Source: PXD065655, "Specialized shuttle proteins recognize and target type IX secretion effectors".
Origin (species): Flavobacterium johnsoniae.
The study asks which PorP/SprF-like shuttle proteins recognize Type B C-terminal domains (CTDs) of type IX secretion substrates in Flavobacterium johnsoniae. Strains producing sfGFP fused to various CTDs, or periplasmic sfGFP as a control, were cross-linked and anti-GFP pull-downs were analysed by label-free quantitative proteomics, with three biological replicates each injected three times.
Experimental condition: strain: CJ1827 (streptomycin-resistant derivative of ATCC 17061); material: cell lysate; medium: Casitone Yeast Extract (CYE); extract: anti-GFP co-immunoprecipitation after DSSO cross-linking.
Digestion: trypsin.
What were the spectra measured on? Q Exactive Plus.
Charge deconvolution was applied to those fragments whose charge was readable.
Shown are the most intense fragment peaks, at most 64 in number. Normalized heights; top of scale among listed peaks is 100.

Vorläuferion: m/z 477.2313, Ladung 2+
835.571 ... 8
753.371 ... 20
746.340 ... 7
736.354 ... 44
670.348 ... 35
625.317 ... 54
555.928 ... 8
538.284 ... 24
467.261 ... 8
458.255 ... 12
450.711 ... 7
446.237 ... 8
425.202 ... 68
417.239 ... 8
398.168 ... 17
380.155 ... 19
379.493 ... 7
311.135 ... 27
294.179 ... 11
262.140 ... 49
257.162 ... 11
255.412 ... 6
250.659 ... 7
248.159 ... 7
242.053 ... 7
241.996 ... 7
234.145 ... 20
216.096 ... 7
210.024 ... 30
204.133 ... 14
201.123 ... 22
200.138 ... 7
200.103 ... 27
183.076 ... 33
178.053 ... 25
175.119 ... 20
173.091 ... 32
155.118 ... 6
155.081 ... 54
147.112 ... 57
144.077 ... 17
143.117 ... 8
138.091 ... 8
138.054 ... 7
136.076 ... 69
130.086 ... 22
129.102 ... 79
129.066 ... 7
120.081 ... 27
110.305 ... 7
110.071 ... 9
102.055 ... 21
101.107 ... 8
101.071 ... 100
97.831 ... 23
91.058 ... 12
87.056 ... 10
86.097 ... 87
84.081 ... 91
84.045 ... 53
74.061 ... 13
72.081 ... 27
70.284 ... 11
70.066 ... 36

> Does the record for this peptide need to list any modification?
No, there is none to report.

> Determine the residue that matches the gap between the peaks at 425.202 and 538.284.
The residue mass of leucine or isoleucine (L/I) is 113.084, which matches the gap of 113.082.

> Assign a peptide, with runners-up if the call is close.
#1 EAQSLYDK (prob. 99%)

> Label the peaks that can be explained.
immonium E-H2O: 84.045
immonium K-NH3: 84.081
immonium L/I: 86.097
immonium Q: 101.071
immonium K: 101.107
a1: 102.055
y1-H2O: 129.102
y1-NH3: 130.086
immonium Y: 136.076
y1: 147.112
a2: 173.091
b2-H2O: 183.076
y2: 262.140
b3-H2O: 311.135
b4-H2O: 398.168
y3: 425.202
y4: 538.284
y5: 625.317
y6-NH3: 736.354
y6: 753.371